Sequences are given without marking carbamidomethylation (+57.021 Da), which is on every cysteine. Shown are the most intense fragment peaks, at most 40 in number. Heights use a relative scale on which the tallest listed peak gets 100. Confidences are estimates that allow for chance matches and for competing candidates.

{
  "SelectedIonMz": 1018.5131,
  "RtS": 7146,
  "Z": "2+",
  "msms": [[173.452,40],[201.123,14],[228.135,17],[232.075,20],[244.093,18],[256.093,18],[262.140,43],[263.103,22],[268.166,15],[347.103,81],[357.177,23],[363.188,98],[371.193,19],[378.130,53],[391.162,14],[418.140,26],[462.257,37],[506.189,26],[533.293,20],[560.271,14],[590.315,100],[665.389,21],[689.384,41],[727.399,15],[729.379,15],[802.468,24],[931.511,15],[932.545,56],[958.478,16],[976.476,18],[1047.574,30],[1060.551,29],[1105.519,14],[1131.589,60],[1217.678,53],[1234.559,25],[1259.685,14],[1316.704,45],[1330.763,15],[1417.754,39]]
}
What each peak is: y2 (262.140), y3 (363.188), y4 (462.257), y5 (533.293), y6 (590.315), y7 (689.384), y8 (802.468), y9 (931.511), y10 (1060.551), y11 (1131.589), y12 (1259.685), y13 (1316.704), y14 (1417.754), b4 (391.162), b5 (506.189), b10 (976.476), b11 (1105.519), b12 (1234.559), internal VT (201.123), internal VGA (228.135), internal FD (263.103), internal FDD (378.130)
Suggested sequence: GAFDDLTGKAEELVGAVTDK (confidence 0.99)
Calculated mass: 2035.0110 Da
Backbone bonds with an ion: 15 of 19
Source protein: Late embryogenesis abundant protein (HMPREF0397_1451, D5RE16)
Protein positions: 2-21
Taxon: Fusobacterium nucleatum
Residues the ladder does not order: G1-D4, D19-K20

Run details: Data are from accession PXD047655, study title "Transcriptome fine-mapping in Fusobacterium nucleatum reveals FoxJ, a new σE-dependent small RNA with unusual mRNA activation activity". Material from Fusobacterium nucleatum subsp. nucleatum ATCC 23726 was analysed. The sample: strain: ATCC 23726; material: cells; genome: NZ_CP028109.1. Proteins were digested with trypsin. Mass spectrometer Orbitrap Fusion, fragmentation HCD.